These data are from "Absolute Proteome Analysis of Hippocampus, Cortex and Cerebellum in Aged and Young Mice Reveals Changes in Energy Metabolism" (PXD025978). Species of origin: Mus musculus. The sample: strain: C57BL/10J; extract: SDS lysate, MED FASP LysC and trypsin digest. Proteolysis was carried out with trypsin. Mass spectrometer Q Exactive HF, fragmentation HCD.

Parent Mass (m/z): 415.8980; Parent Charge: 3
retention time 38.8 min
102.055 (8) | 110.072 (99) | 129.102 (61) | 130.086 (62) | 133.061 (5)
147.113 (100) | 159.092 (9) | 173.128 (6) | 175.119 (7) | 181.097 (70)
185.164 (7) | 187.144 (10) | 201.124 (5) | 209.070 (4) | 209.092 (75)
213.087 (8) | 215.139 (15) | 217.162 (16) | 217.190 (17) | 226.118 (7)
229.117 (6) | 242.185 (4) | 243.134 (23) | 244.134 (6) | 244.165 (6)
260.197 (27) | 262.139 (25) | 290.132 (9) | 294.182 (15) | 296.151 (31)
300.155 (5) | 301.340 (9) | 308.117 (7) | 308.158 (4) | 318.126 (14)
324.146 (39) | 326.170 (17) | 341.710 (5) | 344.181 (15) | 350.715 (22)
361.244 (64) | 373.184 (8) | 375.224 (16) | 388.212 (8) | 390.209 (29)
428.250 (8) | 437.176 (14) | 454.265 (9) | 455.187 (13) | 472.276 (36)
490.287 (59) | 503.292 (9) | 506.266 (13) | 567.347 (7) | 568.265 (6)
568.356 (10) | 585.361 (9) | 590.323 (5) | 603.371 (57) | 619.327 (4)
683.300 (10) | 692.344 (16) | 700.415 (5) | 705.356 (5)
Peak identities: no ion series assigned
Call: none found